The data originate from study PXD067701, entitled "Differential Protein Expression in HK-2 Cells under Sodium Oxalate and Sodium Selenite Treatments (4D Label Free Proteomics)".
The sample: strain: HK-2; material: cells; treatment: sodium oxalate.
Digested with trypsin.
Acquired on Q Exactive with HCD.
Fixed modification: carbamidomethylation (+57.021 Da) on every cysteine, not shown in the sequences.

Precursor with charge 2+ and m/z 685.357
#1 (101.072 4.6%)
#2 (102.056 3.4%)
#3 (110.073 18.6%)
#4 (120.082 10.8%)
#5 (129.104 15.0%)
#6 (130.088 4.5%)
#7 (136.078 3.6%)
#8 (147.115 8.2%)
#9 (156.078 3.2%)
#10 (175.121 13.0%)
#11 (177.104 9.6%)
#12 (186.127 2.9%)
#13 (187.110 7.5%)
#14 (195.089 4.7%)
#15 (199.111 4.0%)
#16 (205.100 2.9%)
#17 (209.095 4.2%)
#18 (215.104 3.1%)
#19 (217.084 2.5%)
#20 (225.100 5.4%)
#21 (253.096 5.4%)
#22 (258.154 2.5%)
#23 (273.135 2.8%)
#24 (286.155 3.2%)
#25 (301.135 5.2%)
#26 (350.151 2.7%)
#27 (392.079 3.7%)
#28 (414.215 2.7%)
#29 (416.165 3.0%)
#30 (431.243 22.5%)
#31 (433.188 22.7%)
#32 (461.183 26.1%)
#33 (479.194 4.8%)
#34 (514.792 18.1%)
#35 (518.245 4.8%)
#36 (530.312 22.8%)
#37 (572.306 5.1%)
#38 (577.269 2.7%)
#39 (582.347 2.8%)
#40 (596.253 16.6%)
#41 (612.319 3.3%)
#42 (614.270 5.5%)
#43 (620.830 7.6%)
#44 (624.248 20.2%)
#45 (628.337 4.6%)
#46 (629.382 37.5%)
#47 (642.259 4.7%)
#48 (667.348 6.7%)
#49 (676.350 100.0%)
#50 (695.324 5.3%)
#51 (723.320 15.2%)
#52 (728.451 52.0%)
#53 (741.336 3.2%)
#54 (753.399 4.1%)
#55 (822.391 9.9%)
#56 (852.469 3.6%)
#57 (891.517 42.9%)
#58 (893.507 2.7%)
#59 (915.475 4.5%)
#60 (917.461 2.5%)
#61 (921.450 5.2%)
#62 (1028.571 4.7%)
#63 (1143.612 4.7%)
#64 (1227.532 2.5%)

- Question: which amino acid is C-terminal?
  R (arginine).

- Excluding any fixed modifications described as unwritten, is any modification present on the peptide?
  No modification to report.

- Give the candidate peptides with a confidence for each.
  - EPDHYVVVGAQR, 99%

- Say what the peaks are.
  imm. Q at 101.072, a1 at 102.056, imm. H at 110.073, imm. Y at 136.078, y1 at 175.121, a2 at 199.111, b2-H2O at 209.095, internal DH-CO at 225.100, internal DH at 253.096, y2-NH3 at 286.155, internal HY at 301.135, internal PDH at 350.151, y4-NH3 at 414.215, internal DHY at 416.165, y4 at 431.243, b4-H2O at 461.183, b4 at 479.194, y9²⁺ at 514.792, y5 at 530.312, y10²⁺ at 572.306, y11-NH3²⁺ at 612.319, a5 at 614.270, y11²⁺ at 620.830, b5-H2O at 624.248, y6 at 629.382, b5 at 642.259, parent-H2O²⁺ at 676.350, b6-H2O at 723.320, y7 at 728.451, b6 at 741.336, b7-H2O at 822.391, y8 at 891.517, y9 at 1028.571, y10 at 1143.612